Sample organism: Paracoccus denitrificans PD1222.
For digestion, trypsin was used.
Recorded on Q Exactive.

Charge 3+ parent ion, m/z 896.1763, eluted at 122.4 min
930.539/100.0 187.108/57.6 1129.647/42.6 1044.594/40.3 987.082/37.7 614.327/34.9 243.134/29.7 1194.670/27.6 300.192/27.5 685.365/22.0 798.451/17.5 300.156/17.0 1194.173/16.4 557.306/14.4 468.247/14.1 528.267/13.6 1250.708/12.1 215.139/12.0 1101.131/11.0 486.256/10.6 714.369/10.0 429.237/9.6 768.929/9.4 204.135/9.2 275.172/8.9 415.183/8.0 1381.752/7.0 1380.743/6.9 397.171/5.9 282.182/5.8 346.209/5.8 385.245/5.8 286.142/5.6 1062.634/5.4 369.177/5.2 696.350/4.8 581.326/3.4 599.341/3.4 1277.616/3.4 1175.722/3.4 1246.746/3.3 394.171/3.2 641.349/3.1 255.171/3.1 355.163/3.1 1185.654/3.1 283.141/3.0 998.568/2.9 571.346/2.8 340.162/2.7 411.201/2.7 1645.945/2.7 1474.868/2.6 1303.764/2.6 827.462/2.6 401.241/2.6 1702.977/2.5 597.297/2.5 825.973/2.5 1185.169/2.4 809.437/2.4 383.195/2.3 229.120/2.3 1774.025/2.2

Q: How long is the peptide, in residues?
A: Length: 27 residues.

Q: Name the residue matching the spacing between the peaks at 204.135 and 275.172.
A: Gap 71.037: alanine (A), residue mass 71.037.

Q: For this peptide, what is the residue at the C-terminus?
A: K = lysine.

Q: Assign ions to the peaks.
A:
  204.135 y_2 +GK
  275.172 y_3 +A
  346.209 y_4 +A
  557.306 y_6 +PN
  614.327 y_7 +G
  685.365 y_8 +A
  798.451 y_9 +L
  998.568 y_11 +TV
  1380.743 y_15
  768.929 y_16²⁺ +R
  930.539 y_19²⁺ +PLL
  987.082 y_20²⁺ +L
  1044.594 y_21²⁺ +D
  1101.131 y_22²⁺ +L
  1129.647 y_23²⁺ +G
  1194.173 y_24²⁺ +E
  1250.708 y_25²⁺ +L
  187.108 b_2 +SV
  300.192 b_3 +L
  429.237 b_4 +E
  486.256 b_5 +G
  599.341 b_6 +L
  714.369 b_7 +D
  597.297 y_7-NH3
  1185.169 y_24-H2O²⁺
  1185.654 y_24-NH3²⁺
  282.182 b_3-H2O
  468.247 b_5-H2O
  581.326 b_6-H2O
  696.350 b_7-H2O
  809.437 b_8-H2O
  401.241 a_4
  571.346 a_6
  215.139 LE-CO internal
  229.120 LD internal
  243.134 LE internal
  283.141 PNA internal
  286.142 GLD internal
  300.156 LEG internal
  340.162 AGPN internal
  383.195 PGEV internal
  385.245 TVLA internal
  411.201 PNAAG internal
  415.183 EGLD internal
  1194.670 y_24²⁺ M+1
  1381.752 y_15 M+1

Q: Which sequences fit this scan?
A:
1) SVLEGLDLPLLRPGEVTVLAGPNAAGK - almost certain

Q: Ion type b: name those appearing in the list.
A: b2, b3, b4, b5, b6 and b7.